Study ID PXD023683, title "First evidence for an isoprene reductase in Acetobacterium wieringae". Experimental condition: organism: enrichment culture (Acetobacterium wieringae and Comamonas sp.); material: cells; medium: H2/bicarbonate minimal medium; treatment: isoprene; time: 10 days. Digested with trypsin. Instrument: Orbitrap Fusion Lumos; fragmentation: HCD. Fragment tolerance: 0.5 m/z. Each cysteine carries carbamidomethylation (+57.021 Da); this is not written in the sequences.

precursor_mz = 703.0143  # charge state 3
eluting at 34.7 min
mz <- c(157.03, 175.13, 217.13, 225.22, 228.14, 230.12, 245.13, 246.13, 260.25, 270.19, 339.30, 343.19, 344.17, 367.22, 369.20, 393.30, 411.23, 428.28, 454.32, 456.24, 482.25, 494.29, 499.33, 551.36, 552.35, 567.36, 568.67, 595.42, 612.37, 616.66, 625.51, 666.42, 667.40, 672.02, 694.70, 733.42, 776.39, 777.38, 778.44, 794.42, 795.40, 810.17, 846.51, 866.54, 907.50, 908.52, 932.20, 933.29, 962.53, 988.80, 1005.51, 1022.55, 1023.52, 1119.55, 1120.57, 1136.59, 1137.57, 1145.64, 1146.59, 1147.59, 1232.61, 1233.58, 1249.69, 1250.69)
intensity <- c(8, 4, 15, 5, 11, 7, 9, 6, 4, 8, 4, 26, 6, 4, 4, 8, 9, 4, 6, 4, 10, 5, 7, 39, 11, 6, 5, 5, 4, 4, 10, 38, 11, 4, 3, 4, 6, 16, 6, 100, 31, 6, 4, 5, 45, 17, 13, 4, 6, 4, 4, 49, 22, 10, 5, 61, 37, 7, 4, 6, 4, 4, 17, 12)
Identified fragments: 260.25 y2 +LK, 733.42 y6, 367.22 y6++, 846.51 y7 +I, 1145.64 y10 +GEI, 810.17 y14++, 866.54 y15++ +I, 932.20 y16++ +M, 988.80 y17++ +L, 245.13 b2 +ML, 962.53 b8, 228.14 b2-NH3, 217.13 a2, 1146.59 y10 isotope
Proposed peptide: MLMIDTEKGEIINDEDLK
Reliability: probable
Elemental formula: C89H151N21O33S2 | Theoretical neutral mass: 2106.0225 Da | Precursor error: -0.7 ppm | Explained intensity: 12% | Backbone bonds with an ion: 8 of 17 | Measured neutral mass: 2106.021 Da | Order taken from the database: D5-K8, G9-I11, N13-D16, L17-K18